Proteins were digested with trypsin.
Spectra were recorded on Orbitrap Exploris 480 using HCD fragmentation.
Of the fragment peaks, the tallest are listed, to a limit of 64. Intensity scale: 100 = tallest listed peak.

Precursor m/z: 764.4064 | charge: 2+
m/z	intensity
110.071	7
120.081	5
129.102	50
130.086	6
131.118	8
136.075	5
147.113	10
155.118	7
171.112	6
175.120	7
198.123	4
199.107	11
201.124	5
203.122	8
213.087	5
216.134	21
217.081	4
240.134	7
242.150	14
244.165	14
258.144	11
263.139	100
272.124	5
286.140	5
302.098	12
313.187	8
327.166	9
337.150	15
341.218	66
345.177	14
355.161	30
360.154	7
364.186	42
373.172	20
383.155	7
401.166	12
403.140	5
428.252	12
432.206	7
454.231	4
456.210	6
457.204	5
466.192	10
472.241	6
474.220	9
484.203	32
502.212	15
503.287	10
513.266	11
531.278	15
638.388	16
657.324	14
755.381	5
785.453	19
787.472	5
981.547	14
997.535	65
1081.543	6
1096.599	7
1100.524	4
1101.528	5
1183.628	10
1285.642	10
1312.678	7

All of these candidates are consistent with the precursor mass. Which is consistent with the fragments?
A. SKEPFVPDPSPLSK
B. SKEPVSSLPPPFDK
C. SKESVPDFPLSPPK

C, peptide SKESVPDFPLSPPK. Tally of matched b and y ions: 5 for A, 5 for B and 14 for C.

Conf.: 0.99
Peak labels:
  147.113 y1+
  244.165 y2+
  341.218 y3+
  428.252 y4+
  638.388 y6+
  785.453 y7+
  997.535 y9+
  1096.599 y10+
  1183.628 y11+
  1312.678 y12+
  216.134 b2+
  345.177 b3+
  432.206 b4+
  531.278 b5+
  129.102 y1-H2O+
  130.086 y1-NH3+
  198.123 b2-H2O+
  199.107 b2-NH3+
  327.166 b3-H2O+
  513.266 b5-H2O+
  360.154 int. PDF
  657.324 int. PDFPLS
  120.081 Imm-F